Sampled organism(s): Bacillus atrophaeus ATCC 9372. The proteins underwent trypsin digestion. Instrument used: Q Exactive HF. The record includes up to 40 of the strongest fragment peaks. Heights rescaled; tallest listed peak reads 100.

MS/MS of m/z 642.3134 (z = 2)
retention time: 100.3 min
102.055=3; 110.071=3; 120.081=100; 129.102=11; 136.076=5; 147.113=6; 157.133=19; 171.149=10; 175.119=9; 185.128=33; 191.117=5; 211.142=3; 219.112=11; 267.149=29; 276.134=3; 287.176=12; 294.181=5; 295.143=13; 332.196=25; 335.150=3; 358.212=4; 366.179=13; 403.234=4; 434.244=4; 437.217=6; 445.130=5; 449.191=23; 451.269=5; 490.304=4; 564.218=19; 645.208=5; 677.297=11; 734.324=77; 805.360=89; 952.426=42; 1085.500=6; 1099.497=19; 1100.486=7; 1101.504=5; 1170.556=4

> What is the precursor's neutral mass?
Using (m/z − 1.00728) × 2, the mass is 1282.612 Da.

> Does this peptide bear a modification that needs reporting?
Yes, it bears carbamidomethylation on C10.

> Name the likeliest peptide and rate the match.
* LAFFAGIDNC[Carbamidomethyl]R	very strong, 99%

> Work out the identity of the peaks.
120.081 [F immonium]; 157.133 [a2]; 175.119 [y1]; 185.128 [b2]; 191.117 [internal-AF-CO]; 219.112 [internal-AF]; 267.149 [internal-FF-CO]; 276.134 [internal-FAG]; 295.143 [internal-FF]; 332.196 [b3]; 335.150 [y2]; 366.179 [internal-AFF]; 437.217 [internal-AFFA]; 449.191 [y3]; 564.218 [y4]; 677.297 [y5]; 734.324 [y6]; 805.360 [y7]; 952.426 [y8]; 1099.497 [y9]